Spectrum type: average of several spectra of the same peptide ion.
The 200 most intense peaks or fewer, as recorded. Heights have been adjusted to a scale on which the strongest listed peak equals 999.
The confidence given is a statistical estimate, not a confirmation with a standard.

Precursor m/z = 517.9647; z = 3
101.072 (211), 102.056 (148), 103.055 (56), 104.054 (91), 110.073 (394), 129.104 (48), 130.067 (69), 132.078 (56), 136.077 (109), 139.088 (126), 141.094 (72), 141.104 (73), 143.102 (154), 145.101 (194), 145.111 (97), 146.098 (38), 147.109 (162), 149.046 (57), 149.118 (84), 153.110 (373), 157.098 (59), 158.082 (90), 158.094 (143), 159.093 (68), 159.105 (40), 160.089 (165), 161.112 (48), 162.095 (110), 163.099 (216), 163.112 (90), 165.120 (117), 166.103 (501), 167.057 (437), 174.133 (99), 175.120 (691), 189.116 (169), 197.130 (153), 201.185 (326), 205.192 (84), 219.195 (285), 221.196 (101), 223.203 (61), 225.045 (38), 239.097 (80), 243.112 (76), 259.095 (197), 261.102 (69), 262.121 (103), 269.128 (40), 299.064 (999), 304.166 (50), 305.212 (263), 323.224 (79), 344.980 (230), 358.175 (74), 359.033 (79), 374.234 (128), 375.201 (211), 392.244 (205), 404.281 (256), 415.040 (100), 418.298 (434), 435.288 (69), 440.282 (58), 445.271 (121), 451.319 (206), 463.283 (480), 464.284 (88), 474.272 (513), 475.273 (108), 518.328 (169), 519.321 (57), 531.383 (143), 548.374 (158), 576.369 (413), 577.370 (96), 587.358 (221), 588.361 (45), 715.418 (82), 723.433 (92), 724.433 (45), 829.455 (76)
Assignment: [iTRAQ8plex]-SALFNQIVAER, 99%
Modifications: an iTRAQ 8-plex tag on the N-terminus
Calculated mass: 1550.8723 Da
Cleavages seen: 10 of 10
From protein: tRNA pseudouridine synthase D (truD, Q57261)
Residues: 200-210
Fragment annotation: y1 = 175.120; y2 = 304.166; y3 = 375.201; y4 = 474.272; y5 = 587.358; y6 = 715.418; y7 = 829.455; b1 = 392.244; b2 = 463.283; b3 = 576.369; b4 = 723.433; y1-NH3 = 158.094; y3-NH3 = 358.175; b2-H2O = 445.271; a2 = 435.288; a3 = 548.374; imm. Q = 101.072; imm. E = 102.056; whole tag = 305.212; b2 13C = 464.284; y4 13C = 475.273; b3 13C = 577.370; y5 13C = 588.361; b4 13C = 724.433

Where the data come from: The sample originates from Escherichia coli. Fragmentation was done with HCD.